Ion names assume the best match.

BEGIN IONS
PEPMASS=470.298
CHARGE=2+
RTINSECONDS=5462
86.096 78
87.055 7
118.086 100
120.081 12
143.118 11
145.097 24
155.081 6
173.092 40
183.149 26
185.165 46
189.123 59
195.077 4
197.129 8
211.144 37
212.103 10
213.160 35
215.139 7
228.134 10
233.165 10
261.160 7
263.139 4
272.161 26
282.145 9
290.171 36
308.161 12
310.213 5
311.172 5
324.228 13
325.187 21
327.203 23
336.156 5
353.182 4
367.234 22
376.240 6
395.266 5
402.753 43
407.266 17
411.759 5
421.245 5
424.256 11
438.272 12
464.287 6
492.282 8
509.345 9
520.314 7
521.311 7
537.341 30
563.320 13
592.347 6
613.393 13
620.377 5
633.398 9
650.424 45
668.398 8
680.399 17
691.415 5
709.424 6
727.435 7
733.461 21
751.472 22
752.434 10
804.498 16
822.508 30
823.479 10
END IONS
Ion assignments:
86.096  imm. L/I
87.055  imm. N
118.086  y(1)
145.097  int TA-28
155.081  int TA-18
173.092  int TA
183.149  int PL-28
185.165  a(2)
189.123  y(2)
197.129  int IT-18
211.144  int PL
212.103  int NP
213.160  b(2)
215.139  int IT
228.134  int LN
272.161  y(3)-18
290.171  y(3)
324.228  int PLI
325.187  int LNP
327.203  b(3)
424.256  b(4)
438.272  int LNPL
509.345  a(5)
520.314  b(5)-17
537.341  b(5)
613.393  y(6)
633.398  b(6)-17
650.424  b(6)
709.424  y(7)-18
727.435  y(7)
733.461  b(7)-18
751.472  b(7)
804.498  b(8)-18
822.508  b(8)
Peptide matches:
- VLNPLITAV - 99%
PTMs: none
Chemical formula: C44H78N10O12
Bonds covered: 7 of 8
From protein: Protein FAM114A2 (FAM114A2, Q9NRY5)
Position in protein: 450-458
Organism: Homo sapiens
Measured neutral mass: 938.581 Da
Stretches of unproven order: V1-L2

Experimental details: The sample was sourced from Homo sapiens. Sample details: run type: fraction series; strain: SK-N-MC expressing HLA-A*02:01; material: cells; health: Ewing sarcoma; treatment: interferon gamma; dose: 100 IU/mL; time: 24 h; extract: HLA class I peptides (bb7.2 immunoprecipitation); fraction: 6. The peptides were measured without protease digestion. Recorded with HCD fragmentation (instrument: Orbitrap Fusion).